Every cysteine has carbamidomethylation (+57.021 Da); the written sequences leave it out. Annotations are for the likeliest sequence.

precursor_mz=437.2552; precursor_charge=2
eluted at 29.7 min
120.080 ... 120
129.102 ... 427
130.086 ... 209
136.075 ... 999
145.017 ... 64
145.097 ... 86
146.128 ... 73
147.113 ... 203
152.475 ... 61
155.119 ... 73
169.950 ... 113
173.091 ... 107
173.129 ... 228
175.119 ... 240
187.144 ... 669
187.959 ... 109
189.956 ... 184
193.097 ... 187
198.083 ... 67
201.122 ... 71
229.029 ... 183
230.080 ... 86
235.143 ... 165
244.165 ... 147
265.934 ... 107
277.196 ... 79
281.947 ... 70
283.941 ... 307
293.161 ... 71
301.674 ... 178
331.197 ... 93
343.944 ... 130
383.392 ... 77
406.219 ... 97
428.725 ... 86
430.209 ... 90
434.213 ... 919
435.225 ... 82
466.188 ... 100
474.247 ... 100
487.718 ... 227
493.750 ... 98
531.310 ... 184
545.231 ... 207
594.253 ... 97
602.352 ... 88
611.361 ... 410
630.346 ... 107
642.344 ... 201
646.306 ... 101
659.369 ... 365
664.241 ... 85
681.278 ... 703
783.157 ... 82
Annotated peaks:
147.113	y1
244.165	y2
331.197	y3
531.310	y5
659.369	y6
630.346	b6
129.102	y1-18
130.086	y1-17
642.344	y6-17
187.144	a2
602.352	a6
Peptide: TLQSISPK
Assignment confidence: 98%
Modified residues: none | Mass error: -1.0 ppm | Measured neutral mass: 872.496 Da

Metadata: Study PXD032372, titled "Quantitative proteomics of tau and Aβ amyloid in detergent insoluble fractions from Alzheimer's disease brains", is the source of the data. Species: Homo sapiens. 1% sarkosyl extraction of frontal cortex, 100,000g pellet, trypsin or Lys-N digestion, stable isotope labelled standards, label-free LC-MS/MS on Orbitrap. The sample: material: frontal cortex; clinical group: Alzheimer's disease. Enzymatic digestion was performed using trypsin. The instrument was Orbitrap Eclipse, and the fragmentation method was HCD.